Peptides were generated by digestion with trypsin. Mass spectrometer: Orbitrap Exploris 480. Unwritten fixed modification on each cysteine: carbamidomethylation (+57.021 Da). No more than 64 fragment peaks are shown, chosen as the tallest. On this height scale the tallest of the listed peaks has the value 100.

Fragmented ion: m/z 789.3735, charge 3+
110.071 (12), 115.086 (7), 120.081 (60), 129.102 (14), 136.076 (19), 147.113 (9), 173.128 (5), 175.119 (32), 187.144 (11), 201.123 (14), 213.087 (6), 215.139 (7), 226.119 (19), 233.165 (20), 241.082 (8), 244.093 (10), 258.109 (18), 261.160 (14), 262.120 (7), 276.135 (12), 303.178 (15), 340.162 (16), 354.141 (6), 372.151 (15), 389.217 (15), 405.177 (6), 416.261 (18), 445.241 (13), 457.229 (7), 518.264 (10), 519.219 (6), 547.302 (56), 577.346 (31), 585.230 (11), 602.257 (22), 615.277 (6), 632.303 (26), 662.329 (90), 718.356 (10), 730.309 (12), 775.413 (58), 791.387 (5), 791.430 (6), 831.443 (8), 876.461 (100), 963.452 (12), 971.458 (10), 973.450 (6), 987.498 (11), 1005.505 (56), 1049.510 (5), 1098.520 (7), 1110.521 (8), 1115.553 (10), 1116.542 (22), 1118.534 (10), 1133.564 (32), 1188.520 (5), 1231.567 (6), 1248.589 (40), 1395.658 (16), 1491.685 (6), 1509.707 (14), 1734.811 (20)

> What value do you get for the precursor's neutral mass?
Subtract 1.00728 from the m/z and multiply the result by 3: 2365.099 Da.

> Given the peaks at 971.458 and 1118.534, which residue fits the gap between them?
It works out to 147.076, which fits phenylalanine (F) (residue mass 147.068).

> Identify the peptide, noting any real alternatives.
{"IFQENPQNFDQETLDMIQR": 0.99}

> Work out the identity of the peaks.
120.08 Imm-F | 175.12 y1 | 187.14 int TL-CO | 215.14 int TL | 226.12 int PQ | 233.17 a2 | 244.09 int EN | 258.11 int QE | 261.16 b2 | 262.12 int NF | 276.14 int FQ | 303.18 y2 | 340.16 int NPQ | 354.14 int QEN-H2O | 372.15 int QEN | 389.22 b3 | 405.18 int FQE | 416.26 y3 | 518.26 b4 | 519.22 int FQEN | 547.30 y4 | 602.26 int PQNFD | 615.28 b5-NH3 | 632.30 b5 | 662.33 y5 | 775.41 y6 | 876.46 y7 | 971.46 b8 | 987.50 y8-H2O | 1005.51 y8 | 1115.55 y9-H2O | 1116.54 y9-NH3 | 1118.53 b9 | 1133.56 y9 | 1231.57 y10-NH3 | 1248.59 y10 | 1395.66 y11 | 1491.69 y12-H2O | 1509.71 y12 | 1734.81 y14

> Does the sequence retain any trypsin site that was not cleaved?
It has none.

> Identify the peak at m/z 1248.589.
m/z 1248.589 is identified as y10, representing the last 10 residues (DQETLDMIQR), charge 1+.

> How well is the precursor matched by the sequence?
Error in ppm: -0.9 (calculated m/z 789.3742).